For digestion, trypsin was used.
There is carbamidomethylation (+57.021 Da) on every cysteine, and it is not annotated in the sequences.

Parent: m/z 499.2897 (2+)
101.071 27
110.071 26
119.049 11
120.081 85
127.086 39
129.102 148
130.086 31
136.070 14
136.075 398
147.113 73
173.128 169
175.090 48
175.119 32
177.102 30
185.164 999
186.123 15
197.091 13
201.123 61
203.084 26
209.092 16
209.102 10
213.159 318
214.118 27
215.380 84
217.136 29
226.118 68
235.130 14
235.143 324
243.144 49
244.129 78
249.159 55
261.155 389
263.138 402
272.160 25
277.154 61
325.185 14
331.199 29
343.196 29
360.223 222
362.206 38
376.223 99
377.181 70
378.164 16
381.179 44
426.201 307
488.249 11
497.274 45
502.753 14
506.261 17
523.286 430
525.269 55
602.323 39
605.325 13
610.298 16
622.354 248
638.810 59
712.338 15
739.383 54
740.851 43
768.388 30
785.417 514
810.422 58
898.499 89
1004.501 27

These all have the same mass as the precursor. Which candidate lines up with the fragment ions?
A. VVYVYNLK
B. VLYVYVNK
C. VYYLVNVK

Candidate B: VLYVYVNK.

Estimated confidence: almost certain
Peak annotations: 147.113 y1, 261.155 y2, 360.223 y3, 523.286 y4, 622.354 y5, 785.417 y6, 898.499 y7, 213.159 b2, 376.223 b3, 129.102 y1-H2O, 130.086 y1-NH3, 243.144 y2-H2O, 244.129 y2-NH3, 343.196 y3-NH3, 506.261 y4-NH3, 605.325 y5-NH3, 768.388 y6-NH3, 185.164 a2, 186.123 int VN-CO, 214.118 int VN, 235.143 int YV-CO, 249.159 int LY-CO, 263.138 int YV, 277.154 int LY, 362.206 int VYV, 377.181 int YVN, 426.201 int YVY, 525.269 int YVYV, 136.075 immonium Y
Probable co-eluting peptide: TVAMIGFGSQGHAHAENLR (4+), giving 175.119 y1, 201.123 b2, 272.160 b3, 602.323 y5, 739.383 y6, 810.422 y7, 1004.501 y9